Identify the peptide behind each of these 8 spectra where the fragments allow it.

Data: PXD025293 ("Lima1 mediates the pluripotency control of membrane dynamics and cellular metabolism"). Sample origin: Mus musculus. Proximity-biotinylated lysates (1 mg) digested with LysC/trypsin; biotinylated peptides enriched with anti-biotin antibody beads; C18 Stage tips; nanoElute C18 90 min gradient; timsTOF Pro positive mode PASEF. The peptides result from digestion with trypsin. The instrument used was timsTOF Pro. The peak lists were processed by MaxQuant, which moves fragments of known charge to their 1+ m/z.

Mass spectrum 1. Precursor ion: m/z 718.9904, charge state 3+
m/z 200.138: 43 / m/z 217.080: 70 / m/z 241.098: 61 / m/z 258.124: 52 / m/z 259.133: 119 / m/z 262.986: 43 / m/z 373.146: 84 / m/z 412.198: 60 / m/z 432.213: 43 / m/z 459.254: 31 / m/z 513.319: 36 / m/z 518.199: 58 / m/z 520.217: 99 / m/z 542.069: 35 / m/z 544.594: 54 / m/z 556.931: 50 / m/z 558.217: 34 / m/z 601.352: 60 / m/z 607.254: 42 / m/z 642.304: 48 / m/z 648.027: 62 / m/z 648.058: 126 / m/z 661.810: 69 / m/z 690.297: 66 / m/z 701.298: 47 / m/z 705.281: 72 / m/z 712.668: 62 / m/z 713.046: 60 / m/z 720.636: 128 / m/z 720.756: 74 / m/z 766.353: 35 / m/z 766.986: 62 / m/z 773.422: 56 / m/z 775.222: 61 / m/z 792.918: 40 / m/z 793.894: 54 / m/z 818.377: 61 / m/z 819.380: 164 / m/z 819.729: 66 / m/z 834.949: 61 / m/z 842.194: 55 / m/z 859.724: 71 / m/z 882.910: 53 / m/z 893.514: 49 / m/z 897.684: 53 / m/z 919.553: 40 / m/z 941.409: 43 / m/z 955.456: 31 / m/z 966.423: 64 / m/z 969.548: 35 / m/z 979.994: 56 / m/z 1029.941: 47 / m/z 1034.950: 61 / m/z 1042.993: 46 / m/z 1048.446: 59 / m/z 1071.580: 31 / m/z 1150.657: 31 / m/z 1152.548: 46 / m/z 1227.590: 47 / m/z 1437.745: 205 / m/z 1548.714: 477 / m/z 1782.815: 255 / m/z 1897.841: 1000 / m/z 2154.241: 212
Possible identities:
* AWDFSPEQLDHLFDC[Carbamidomethyl]FK | 60%
Annotation:
m/z 200.138: 43 (?) / m/z 217.080: 70 (?) / m/z 241.098: 61 (?) / m/z 258.124: 52 (b2+) / m/z 259.133: 119 (?) / m/z 262.986: 43 (?) / m/z 373.146: 84 (b3+) / m/z 412.198: 60 (?) / m/z 432.213: 43 (?) / m/z 459.254: 31 (?) / m/z 513.319: 36 (?) / m/z 518.199: 58 (?) / m/z 520.217: 99 (b4+) / m/z 542.069: 35 (?) / m/z 544.594: 54 (?) / m/z 556.931: 50 (?) / m/z 558.217: 34 (?) / m/z 601.352: 60 (?) / m/z 607.254: 42 (b5+) / m/z 642.304: 48 (?) / m/z 648.027: 62 (?) / m/z 648.058: 126 (?) / m/z 661.810: 69 (y10++) / m/z 690.297: 66 (?) / m/z 701.298: 47 (?) / m/z 705.281: 72 (?) / m/z 712.668: 62 (?) / m/z 713.046: 60 (?) / m/z 720.636: 128 (?) / m/z 720.756: 74 (?) / m/z 766.353: 35 (y12-NH3++) / m/z 766.986: 62 (?) / m/z 773.422: 56 (?) / m/z 775.222: 61 (?) / m/z 792.918: 40 (?) / m/z 793.894: 54 (?) / m/z 818.377: 61 (y13++) / m/z 819.380: 164 (?) / m/z 819.729: 66 (?) / m/z 834.949: 61 (?) / m/z 842.194: 55 (?) / m/z 859.724: 71 (?) / m/z 882.910: 53 (y14-H2O++) / m/z 893.514: 49 (?) / m/z 897.684: 53 (?) / m/z 919.553: 40 (?) / m/z 941.409: 43 (?) / m/z 955.456: 31 (?) / m/z 966.423: 64 (?) / m/z 969.548: 35 (?) / m/z 979.994: 56 (?) / m/z 1029.941: 47 (?) / m/z 1034.950: 61 (?) / m/z 1042.993: 46 (?) / m/z 1048.446: 59 (?) / m/z 1071.580: 31 (?) / m/z 1150.657: 31 (?) / m/z 1152.548: 46 (?) / m/z 1227.590: 47 (?) / m/z 1437.745: 205 (?) / m/z 1548.714: 477 (y12+) / m/z 1782.815: 255 (y14+) / m/z 1897.841: 1000 (y15+) / m/z 2154.241: 212 (?)

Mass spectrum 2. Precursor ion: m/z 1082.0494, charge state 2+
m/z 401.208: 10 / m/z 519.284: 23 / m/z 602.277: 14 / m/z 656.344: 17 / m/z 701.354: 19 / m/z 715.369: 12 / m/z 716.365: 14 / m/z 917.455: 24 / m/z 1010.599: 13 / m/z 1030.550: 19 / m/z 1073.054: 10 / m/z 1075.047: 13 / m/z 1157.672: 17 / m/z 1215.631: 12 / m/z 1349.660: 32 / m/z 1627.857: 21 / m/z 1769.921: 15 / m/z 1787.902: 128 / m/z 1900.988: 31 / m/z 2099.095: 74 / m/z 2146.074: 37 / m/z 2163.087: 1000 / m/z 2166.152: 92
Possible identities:
* FDLPELVATM[Oxidation]LNFHGVSTR | 99%
Mods: oxidation on M10
Chemical formula: C97H151N25O29S
Share of listed intensity explained: 79%
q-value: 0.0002
Annotation:
m/z 401.208: 10 (?) / m/z 519.284: 23 (y5+) / m/z 602.277: 14 (b5+) / m/z 656.344: 17 (y6+) / m/z 701.354: 19 (?) / m/z 715.369: 12 (b6+) / m/z 716.365: 14 (?) / m/z 917.455: 24 (y8+) / m/z 1010.599: 13 (?) / m/z 1030.550: 19 (y9+) / m/z 1073.054: 10 (?) / m/z 1075.047: 13 (?) / m/z 1157.672: 17 (?) / m/z 1215.631: 12 (?) / m/z 1349.660: 32 (y12+) / m/z 1627.857: 21 (?) / m/z 1769.921: 15 (?) / m/z 1787.902: 128 (y16+) / m/z 1900.988: 31 (y17+) / m/z 2099.095: 74 (?) / m/z 2146.074: 37 (?) / m/z 2163.087: 1000 (precursor+) / m/z 2166.152: 92 (?)

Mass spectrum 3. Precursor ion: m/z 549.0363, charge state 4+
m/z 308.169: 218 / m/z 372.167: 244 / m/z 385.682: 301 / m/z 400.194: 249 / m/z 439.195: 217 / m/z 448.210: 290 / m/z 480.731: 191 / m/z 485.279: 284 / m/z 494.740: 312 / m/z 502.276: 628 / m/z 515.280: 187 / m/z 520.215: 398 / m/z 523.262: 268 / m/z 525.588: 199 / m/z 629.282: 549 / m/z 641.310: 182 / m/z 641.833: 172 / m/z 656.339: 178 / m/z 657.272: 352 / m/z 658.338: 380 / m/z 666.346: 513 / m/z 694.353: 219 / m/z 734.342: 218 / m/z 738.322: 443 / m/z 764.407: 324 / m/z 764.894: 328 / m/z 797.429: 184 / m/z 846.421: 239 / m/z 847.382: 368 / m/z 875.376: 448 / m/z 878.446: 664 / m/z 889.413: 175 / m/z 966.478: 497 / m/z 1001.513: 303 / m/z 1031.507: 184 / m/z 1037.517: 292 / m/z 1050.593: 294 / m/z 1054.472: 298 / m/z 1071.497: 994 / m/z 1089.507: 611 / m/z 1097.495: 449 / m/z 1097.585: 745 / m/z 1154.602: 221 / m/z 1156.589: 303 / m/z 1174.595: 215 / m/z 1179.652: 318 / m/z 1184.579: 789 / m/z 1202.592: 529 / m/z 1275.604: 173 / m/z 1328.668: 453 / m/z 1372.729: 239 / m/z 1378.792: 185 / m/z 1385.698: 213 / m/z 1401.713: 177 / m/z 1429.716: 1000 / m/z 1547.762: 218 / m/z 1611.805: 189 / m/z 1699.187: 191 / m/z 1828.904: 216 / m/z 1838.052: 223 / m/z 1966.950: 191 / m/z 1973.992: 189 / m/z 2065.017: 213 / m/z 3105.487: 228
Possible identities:
* FAHIDGD[Dehydrated]HLTLLNVYHAFK | 55%
* FAHID[Dehydrated]GDHLTLLNVYHAFK | 30%
Too few site-determining ions to place the modification firmly.
Annotation for the first candidate:
m/z 308.169: 218 (?) / m/z 372.167: 244 (int YHA) / m/z 385.682: 301 (?) / m/z 400.194: 249 (int VYH) / m/z 439.195: 217 (?) / m/z 448.210: 290 (?) / m/z 480.731: 191 (?) / m/z 485.279: 284 (?) / m/z 494.740: 312 (b9++) / m/z 502.276: 628 (y4+) / m/z 515.280: 187 (?) / m/z 520.215: 398 (?) / m/z 523.262: 268 (?) / m/z 525.588: 199 (?) / m/z 629.282: 549 (?) / m/z 641.310: 182 (b6+) / m/z 641.833: 172 (?) / m/z 656.339: 178 (?) / m/z 657.272: 352 (?) / m/z 658.338: 380 (b12++) / m/z 666.346: 513 (?) / m/z 694.353: 219 (?) / m/z 734.342: 218 (?) / m/z 738.322: 443 (b7+) / m/z 764.407: 324 (y6+) / m/z 764.894: 328 (b14++) / m/z 797.429: 184 (?) / m/z 846.421: 239 (b15++) / m/z 847.382: 368 (a8+) / m/z 875.376: 448 (b8+) / m/z 878.446: 664 (y7+) / m/z 889.413: 175 (?) / m/z 966.478: 497 (?) / m/z 1001.513: 303 (?) / m/z 1031.507: 184 (?) / m/z 1037.517: 292 (?) / m/z 1050.593: 294 (?) / m/z 1054.472: 298 (?) / m/z 1071.497: 994 (b10-H2O+) / m/z 1089.507: 611 (b10+) / m/z 1097.495: 449 (?) / m/z 1097.585: 745 (?) / m/z 1154.602: 221 (?) / m/z 1156.589: 303 (?) / m/z 1174.595: 215 (a11+) / m/z 1179.652: 318 (?) / m/z 1184.579: 789 (b11-H2O+) / m/z 1202.592: 529 (b11+) / m/z 1275.604: 173 (?) / m/z 1328.668: 453 (?) / m/z 1372.729: 239 (?) / m/z 1378.792: 185 (?) / m/z 1385.698: 213 (?) / m/z 1401.713: 177 (?) / m/z 1429.716: 1000 (b13+) / m/z 1547.762: 218 (?) / m/z 1611.805: 189 (?) / m/z 1699.187: 191 (?) / m/z 1828.904: 216 (b16+) / m/z 1838.052: 223 (?) / m/z 1966.950: 191 (?) / m/z 1973.992: 189 (?) / m/z 2065.017: 213 (?) / m/z 3105.487: 228 (?)

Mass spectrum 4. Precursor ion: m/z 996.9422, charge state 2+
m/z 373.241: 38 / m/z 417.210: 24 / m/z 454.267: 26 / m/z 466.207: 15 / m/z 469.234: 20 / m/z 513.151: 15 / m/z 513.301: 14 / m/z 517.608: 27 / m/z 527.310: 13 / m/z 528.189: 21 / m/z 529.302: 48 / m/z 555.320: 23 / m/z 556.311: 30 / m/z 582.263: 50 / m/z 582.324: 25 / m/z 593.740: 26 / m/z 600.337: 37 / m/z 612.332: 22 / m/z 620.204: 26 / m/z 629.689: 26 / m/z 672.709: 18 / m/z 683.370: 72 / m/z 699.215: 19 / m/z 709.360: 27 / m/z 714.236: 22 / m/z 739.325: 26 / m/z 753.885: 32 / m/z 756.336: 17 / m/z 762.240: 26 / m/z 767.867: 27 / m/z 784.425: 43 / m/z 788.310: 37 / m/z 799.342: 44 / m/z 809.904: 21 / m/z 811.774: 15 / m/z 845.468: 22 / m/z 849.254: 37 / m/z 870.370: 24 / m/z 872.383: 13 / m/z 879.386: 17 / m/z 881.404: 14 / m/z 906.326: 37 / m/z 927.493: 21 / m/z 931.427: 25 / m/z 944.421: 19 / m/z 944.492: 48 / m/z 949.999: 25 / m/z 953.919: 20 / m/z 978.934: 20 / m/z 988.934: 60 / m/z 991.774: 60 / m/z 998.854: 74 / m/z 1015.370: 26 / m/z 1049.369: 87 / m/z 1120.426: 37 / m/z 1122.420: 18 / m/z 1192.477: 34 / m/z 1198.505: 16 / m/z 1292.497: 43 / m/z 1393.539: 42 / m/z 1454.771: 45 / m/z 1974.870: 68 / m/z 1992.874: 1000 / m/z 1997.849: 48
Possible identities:
* ISSIQATTAAGSGHPTSC[Carbamidomethyl]C[Carbamidomethyl]S | 90%
Mods: carbamidomethylation on C18 and carbamidomethylation on C19
Chemical formula: C78H129N25O32S2
Share of listed intensity explained: 53%
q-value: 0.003
Annotation:
m/z 373.241: 38 (?) / m/z 417.210: 24 (?) / m/z 454.267: 26 (?) / m/z 466.207: 15 (?) / m/z 469.234: 20 (?) / m/z 513.151: 15 (y4+) / m/z 513.301: 14 (?) / m/z 517.608: 27 (?) / m/z 527.310: 13 (?) / m/z 528.189: 21 (?) / m/z 529.302: 48 (b5+) / m/z 555.320: 23 (?) / m/z 556.311: 30 (?) / m/z 582.263: 50 (?) / m/z 582.324: 25 (b6-H2O+) / m/z 593.740: 26 (?) / m/z 600.337: 37 (b6+) / m/z 612.332: 22 (?) / m/z 620.204: 26 (?) / m/z 629.689: 26 (?) / m/z 672.709: 18 (?) / m/z 683.370: 72 (b7-H2O+) / m/z 699.215: 19 (?) / m/z 709.360: 27 (?) / m/z 714.236: 22 (?) / m/z 739.325: 26 (?) / m/z 753.885: 32 (?) / m/z 756.336: 17 (?) / m/z 762.240: 26 (?) / m/z 767.867: 27 (?) / m/z 784.425: 43 (b8-H2O+) / m/z 788.310: 37 (y16-NH3++) / m/z 799.342: 44 (?) / m/z 809.904: 21 (?) / m/z 811.774: 15 (?) / m/z 845.468: 22 (?) / m/z 849.254: 37 (?) / m/z 870.370: 24 (?) / m/z 872.383: 13 (?) / m/z 879.386: 17 (?) / m/z 881.404: 14 (?) / m/z 906.326: 37 (?) / m/z 927.493: 21 (b10-NH3+) / m/z 931.427: 25 (?) / m/z 944.421: 19 (b19++) / m/z 944.492: 48 (b10+) / m/z 949.999: 25 (?) / m/z 953.919: 20 (?) / m/z 978.934: 20 (?) / m/z 988.934: 60 (?) / m/z 991.774: 60 (?) / m/z 998.854: 74 (?) / m/z 1015.370: 26 (?) / m/z 1049.369: 87 (y10+) / m/z 1120.426: 37 (y11+) / m/z 1122.420: 18 (?) / m/z 1192.477: 34 (?) / m/z 1198.505: 16 (?) / m/z 1292.497: 43 (y13+) / m/z 1393.539: 42 (y14+) / m/z 1454.771: 45 (?) / m/z 1974.870: 68 (?) / m/z 1992.874: 1000 (precursor+) / m/z 1997.849: 48 (?)

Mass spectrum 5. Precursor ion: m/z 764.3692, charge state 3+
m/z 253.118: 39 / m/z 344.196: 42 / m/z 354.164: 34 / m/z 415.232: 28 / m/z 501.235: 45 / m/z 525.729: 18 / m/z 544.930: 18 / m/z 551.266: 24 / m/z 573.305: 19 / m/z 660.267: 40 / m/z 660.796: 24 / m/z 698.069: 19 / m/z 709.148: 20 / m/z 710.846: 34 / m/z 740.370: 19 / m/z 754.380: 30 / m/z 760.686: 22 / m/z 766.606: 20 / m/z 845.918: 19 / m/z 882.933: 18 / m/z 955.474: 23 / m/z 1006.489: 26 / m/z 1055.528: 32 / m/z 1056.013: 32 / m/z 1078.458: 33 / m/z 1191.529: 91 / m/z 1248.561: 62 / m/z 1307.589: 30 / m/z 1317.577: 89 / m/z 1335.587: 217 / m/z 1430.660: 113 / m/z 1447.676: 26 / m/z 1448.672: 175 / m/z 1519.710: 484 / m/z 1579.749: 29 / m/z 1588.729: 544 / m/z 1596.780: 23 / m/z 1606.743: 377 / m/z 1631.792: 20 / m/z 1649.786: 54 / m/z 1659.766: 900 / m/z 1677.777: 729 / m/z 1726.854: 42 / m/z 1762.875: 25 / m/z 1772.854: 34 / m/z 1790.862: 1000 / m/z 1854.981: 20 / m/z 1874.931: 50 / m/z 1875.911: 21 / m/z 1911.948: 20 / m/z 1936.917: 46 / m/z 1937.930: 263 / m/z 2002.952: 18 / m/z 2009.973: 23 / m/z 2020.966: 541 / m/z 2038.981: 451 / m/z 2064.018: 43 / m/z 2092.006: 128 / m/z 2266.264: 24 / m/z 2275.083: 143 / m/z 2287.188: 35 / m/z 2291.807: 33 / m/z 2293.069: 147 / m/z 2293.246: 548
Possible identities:
* M[Oxidation]THHHPTGYLGSLASALFTAY | 35%
* MTHHH[Oxidation]PTGYLGSLASALFTAY | 20%
* MTH[Oxidation]HHPTGYLGSLASALFTAY | 20%
* MTHH[Oxidation]HPTGYLGSLASALFTAY | 20%
Too few site-determining ions to place the modification firmly.
Annotation for the first candidate:
m/z 253.118: 39 (y2+) / m/z 344.196: 42 (?) / m/z 354.164: 34 (y3+) / m/z 415.232: 28 (?) / m/z 501.235: 45 (y4+) / m/z 525.729: 18 (?) / m/z 544.930: 18 (?) / m/z 551.266: 24 (?) / m/z 573.305: 19 (?) / m/z 660.267: 40 (b5+) / m/z 660.796: 24 (?) / m/z 698.069: 19 (?) / m/z 709.148: 20 (?) / m/z 710.846: 34 (?) / m/z 740.370: 19 (?) / m/z 754.380: 30 (y7-H2O+) / m/z 760.686: 22 (?) / m/z 766.606: 20 (?) / m/z 845.918: 19 (?) / m/z 882.933: 18 (?) / m/z 955.474: 23 (?) / m/z 1006.489: 26 (?) / m/z 1055.528: 32 (?) / m/z 1056.013: 32 (?) / m/z 1078.458: 33 (b9+) / m/z 1191.529: 91 (b10+) / m/z 1248.561: 62 (b11+) / m/z 1307.589: 30 (a12+) / m/z 1317.577: 89 (b12-H2O+) / m/z 1335.587: 217 (b12+) / m/z 1430.660: 113 (b13-H2O+) / m/z 1447.676: 26 (?) / m/z 1448.672: 175 (b13+) / m/z 1519.710: 484 (b14+) / m/z 1579.749: 29 (?) / m/z 1588.729: 544 (b15-H2O+) / m/z 1596.780: 23 (?) / m/z 1606.743: 377 (b15+) / m/z 1631.792: 20 (?) / m/z 1649.786: 54 (a16+) / m/z 1659.766: 900 (b16-H2O+) / m/z 1677.777: 729 (b16+) / m/z 1726.854: 42 (b17-CH4SO+) / m/z 1762.875: 25 (a17+) / m/z 1772.854: 34 (b17-H2O+) / m/z 1790.862: 1000 (b17+) / m/z 1854.981: 20 (?) / m/z 1874.931: 50 (?) / m/z 1875.911: 21 (?) / m/z 1911.948: 20 (?) / m/z 1936.917: 46 (?) / m/z 1937.930: 263 (b18+) / m/z 2002.952: 18 (?) / m/z 2009.973: 23 (?) / m/z 2020.966: 541 (b19-H2O+) / m/z 2038.981: 451 (b19+) / m/z 2064.018: 43 (?) / m/z 2092.006: 128 (b20-H2O+) / m/z 2266.264: 24 (?) / m/z 2275.083: 143 (?) / m/z 2287.188: 35 (?) / m/z 2291.807: 33 (?) / m/z 2293.069: 147 (?) / m/z 2293.246: 548 (?)

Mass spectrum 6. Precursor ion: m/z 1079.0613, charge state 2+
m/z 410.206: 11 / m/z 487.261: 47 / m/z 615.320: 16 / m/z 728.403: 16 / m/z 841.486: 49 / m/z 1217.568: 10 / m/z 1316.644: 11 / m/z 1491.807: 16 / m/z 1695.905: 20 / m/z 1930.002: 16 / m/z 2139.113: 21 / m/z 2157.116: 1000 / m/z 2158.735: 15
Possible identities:
* INSFGFGGSNVHVILQPNTR | 90%
Mods: none
Chemical formula: C96H149N29O28
Share of listed intensity explained: 96%
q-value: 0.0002
Annotation:
m/z 410.206: 11 (?) / m/z 487.261: 47 (y4+) / m/z 615.320: 16 (y5+) / m/z 728.403: 16 (y6+) / m/z 841.486: 49 (y7+) / m/z 1217.568: 10 (b12+) / m/z 1316.644: 11 (b13+) / m/z 1491.807: 16 (y14+) / m/z 1695.905: 20 (y16+) / m/z 1930.002: 16 (y18+) / m/z 2139.113: 21 (?) / m/z 2157.116: 1000 (precursor+) / m/z 2158.735: 15 (?)

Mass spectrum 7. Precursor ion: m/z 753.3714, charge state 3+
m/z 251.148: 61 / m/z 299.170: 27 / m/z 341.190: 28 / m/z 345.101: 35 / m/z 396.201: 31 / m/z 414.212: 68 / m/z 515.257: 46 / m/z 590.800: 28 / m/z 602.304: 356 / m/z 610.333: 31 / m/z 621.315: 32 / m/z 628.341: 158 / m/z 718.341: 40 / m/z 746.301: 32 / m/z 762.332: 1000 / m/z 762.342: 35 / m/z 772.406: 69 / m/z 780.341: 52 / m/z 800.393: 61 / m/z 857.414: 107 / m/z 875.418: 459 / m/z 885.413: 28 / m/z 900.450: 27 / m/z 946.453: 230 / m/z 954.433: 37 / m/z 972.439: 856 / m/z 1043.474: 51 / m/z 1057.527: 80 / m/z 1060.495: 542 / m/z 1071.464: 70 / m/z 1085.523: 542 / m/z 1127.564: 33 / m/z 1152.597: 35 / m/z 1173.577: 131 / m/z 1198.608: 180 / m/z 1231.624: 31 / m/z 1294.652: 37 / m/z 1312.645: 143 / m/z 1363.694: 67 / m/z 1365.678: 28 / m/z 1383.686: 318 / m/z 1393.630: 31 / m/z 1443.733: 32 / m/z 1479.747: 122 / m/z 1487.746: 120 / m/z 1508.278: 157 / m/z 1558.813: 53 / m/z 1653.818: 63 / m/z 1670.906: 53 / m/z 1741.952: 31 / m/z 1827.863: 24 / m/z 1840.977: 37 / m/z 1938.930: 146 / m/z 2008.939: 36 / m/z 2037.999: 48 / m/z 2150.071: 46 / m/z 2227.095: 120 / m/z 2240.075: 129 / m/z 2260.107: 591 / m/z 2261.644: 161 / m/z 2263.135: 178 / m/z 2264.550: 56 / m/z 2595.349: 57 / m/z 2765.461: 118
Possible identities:
* HLYTLDGGDIINALC[Carbamidomethyl]FS[Dehydrated]PNR | 85%
Mods: carbamidomethylation on C15 and dehydration on S17
Chemical formula: C100H152N28O30S
Share of listed intensity explained: 67%
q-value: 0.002
Annotation:
m/z 251.148: 61 (b2+) / m/z 299.170: 27 (int INA) / m/z 341.190: 28 (?) / m/z 345.101: 35 (int DGGD) / m/z 396.201: 31 (b3-H2O+) / m/z 414.212: 68 (b3+) / m/z 515.257: 46 (b4+) / m/z 590.800: 28 (b11-H2O++) / m/z 602.304: 356 (y5+) / m/z 610.333: 31 (b5-H2O+) / m/z 621.315: 32 (?) / m/z 628.341: 158 (b5+) / m/z 718.341: 40 (?) / m/z 746.301: 32 (?) / m/z 762.332: 1000 (y6+) / m/z 762.342: 35 (?) / m/z 772.406: 69 (?) / m/z 780.341: 52 (?) / m/z 800.393: 61 (b7+) / m/z 857.414: 107 (b8+) / m/z 875.418: 459 (y7+) / m/z 885.413: 28 (?) / m/z 900.450: 27 (?) / m/z 946.453: 230 (y8+) / m/z 954.433: 37 (b9-H2O+) / m/z 972.439: 856 (b9+) / m/z 1043.474: 51 (y9-NH3+) / m/z 1057.527: 80 (a10+) / m/z 1060.495: 542 (y9+) / m/z 1071.464: 70 (?) / m/z 1085.523: 542 (b10+) / m/z 1127.564: 33 (?) / m/z 1152.597: 35 (?) / m/z 1173.577: 131 (y10+) / m/z 1198.608: 180 (b11+) / m/z 1231.624: 31 (?) / m/z 1294.652: 37 (b12-H2O+) / m/z 1312.645: 143 (b12+) / m/z 1363.694: 67 (?) / m/z 1365.678: 28 (b13-H2O+) / m/z 1383.686: 318 (b13+) / m/z 1393.630: 31 (?) / m/z 1443.733: 32 (?) / m/z 1479.747: 122 (b14-NH3+) / m/z 1487.746: 120 (?) / m/z 1508.278: 157 (?) / m/z 1558.813: 53 (?) / m/z 1653.818: 63 (?) / m/z 1670.906: 53 (?) / m/z 1741.952: 31 (?) / m/z 1827.863: 24 (y17-NH3+) / m/z 1840.977: 37 (?) / m/z 1938.930: 146 (?) / m/z 2008.939: 36 (?) / m/z 2037.999: 48 (?) / m/z 2150.071: 46 (?) / m/z 2227.095: 120 (?) / m/z 2240.075: 129 (?) / m/z 2260.107: 591 (?) / m/z 2261.644: 161 (?) / m/z 2263.135: 178 (?) / m/z 2264.550: 56 (?) / m/z 2595.349: 57 (?) / m/z 2765.461: 118 (?)

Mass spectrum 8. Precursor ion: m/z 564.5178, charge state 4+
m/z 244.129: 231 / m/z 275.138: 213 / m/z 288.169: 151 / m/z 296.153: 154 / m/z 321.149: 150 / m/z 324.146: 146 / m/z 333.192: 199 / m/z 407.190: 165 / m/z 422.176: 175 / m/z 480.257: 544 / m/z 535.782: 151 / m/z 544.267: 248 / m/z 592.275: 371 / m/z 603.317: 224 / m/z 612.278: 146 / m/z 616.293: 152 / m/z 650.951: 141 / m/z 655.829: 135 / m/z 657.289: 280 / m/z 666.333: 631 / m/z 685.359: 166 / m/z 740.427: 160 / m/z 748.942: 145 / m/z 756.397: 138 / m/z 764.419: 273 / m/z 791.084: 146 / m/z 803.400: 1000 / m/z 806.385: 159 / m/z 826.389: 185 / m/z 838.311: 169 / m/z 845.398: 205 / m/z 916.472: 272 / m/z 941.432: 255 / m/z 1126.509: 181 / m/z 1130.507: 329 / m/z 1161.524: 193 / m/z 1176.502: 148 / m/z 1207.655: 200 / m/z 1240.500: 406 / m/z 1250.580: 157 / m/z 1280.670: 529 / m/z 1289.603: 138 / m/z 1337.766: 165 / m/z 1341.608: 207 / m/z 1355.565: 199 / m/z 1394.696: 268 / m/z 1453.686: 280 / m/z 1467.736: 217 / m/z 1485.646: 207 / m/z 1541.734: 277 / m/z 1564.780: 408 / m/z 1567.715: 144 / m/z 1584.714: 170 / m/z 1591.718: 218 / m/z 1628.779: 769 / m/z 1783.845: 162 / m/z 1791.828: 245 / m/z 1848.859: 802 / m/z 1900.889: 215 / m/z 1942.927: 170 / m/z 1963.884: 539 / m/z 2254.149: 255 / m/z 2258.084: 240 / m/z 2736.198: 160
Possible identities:
* YKN[Deamidated]GYSM[Oxidation]NHQVIHWFWK | 95%
Mods: deamidation on N3 and oxidation on M7
Chemical formula: C107H143N27O26S
Share of listed intensity explained: 51%
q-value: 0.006
Annotation:
m/z 244.129: 231 (int KN[Deamidated]) / m/z 275.138: 213 (b2-NH3+) / m/z 288.169: 151 (?) / m/z 296.153: 154 (?) / m/z 321.149: 150 (?) / m/z 324.146: 146 (int HW) / m/z 333.192: 199 (y2+) / m/z 407.190: 165 (b3+) / m/z 422.176: 175 (b7-H2O++) / m/z 480.257: 544 (y3+) / m/z 535.782: 151 (?) / m/z 544.267: 248 (?) / m/z 592.275: 371 (?) / m/z 603.317: 224 (?) / m/z 612.278: 146 (?) / m/z 616.293: 152 (?) / m/z 650.951: 141 (?) / m/z 655.829: 135 (?) / m/z 657.289: 280 (int HWFW) / m/z 666.333: 631 (y4+) / m/z 685.359: 166 (?) / m/z 740.427: 160 (?) / m/z 748.942: 145 (?) / m/z 756.397: 138 (?) / m/z 764.419: 273 (?) / m/z 791.084: 146 (?) / m/z 803.400: 1000 (y5+) / m/z 806.385: 159 (y12-NH3++) / m/z 826.389: 185 (?) / m/z 838.311: 169 (?) / m/z 845.398: 205 (?) / m/z 916.472: 272 (y6+) / m/z 941.432: 255 (?) / m/z 1126.509: 181 (?) / m/z 1130.507: 329 (?) / m/z 1161.524: 193 (?) / m/z 1176.502: 148 (b10-CH4SO+) / m/z 1207.655: 200 (?) / m/z 1240.500: 406 (b10+) / m/z 1250.580: 157 (?) / m/z 1280.670: 529 (y9+) / m/z 1289.603: 138 (?) / m/z 1337.766: 165 (?) / m/z 1341.608: 207 (?) / m/z 1355.565: 199 (?) / m/z 1394.696: 268 (y10+) / m/z 1453.686: 280 (?) / m/z 1467.736: 217 (?) / m/z 1485.646: 207 (?) / m/z 1541.734: 277 (y11+) / m/z 1564.780: 408 (y12-CH4SO+) / m/z 1567.715: 144 (?) / m/z 1584.714: 170 (?) / m/z 1591.718: 218 (?) / m/z 1628.779: 769 (y12+) / m/z 1783.845: 162 (?) / m/z 1791.828: 245 (y13+) / m/z 1848.859: 802 (y14+) / m/z 1900.889: 215 (?) / m/z 1942.927: 170 (?) / m/z 1963.884: 539 (y15+) / m/z 2254.149: 255 (?) / m/z 2258.084: 240 (?) / m/z 2736.198: 160 (?)